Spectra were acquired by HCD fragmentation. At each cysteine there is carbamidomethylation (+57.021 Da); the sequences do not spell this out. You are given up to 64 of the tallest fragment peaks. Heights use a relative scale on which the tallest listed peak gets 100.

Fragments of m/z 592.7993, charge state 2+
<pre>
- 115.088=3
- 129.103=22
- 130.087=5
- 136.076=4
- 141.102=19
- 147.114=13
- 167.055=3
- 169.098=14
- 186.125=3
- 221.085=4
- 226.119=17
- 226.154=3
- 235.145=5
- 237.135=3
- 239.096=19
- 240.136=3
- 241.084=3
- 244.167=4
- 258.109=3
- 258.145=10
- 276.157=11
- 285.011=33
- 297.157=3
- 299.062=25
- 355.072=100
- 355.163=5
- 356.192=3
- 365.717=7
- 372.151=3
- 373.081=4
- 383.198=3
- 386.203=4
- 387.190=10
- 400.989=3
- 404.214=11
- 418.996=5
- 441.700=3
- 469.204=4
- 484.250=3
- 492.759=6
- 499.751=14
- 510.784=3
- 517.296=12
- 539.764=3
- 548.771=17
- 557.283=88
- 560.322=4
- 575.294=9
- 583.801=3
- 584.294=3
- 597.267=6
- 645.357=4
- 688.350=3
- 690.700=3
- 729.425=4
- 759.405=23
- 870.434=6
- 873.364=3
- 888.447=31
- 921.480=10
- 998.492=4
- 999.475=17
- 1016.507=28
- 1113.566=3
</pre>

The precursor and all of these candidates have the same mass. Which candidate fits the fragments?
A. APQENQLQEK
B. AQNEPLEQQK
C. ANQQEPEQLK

Answer: A
In terms of matched b and y ions, the counts are 12 for A, 4 for B and 4 for C.

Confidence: 99%
Marked peaks:
129.103: y_1-H2O
130.087: y_1-NH3
141.102: a_2
147.114: y_1
169.098: b_2
226.119: int(PQ)
258.109: int(QE)
258.145: y_2-H2O
276.157: y_2
297.157: b_3
355.163: int(PQE)
356.192: int(NQL)
372.151: int(QEN)
386.203: y_3-H2O
387.190: y_3-NH3
404.214: y_3
469.204: int(PQEN)
499.751: y_8-H2O++
517.296: y_4
548.771: y_9-NH3++
557.283: y_9++
583.801: precursor-H2O++
584.294: precursor-NH3++
597.267: int(PQENQ)
645.357: y_5
759.405: y_6
870.434: y_7-H2O
888.447: y_7
998.492: y_8-H2O
999.475: y_8-NH3
1016.507: y_8
1113.566: y_9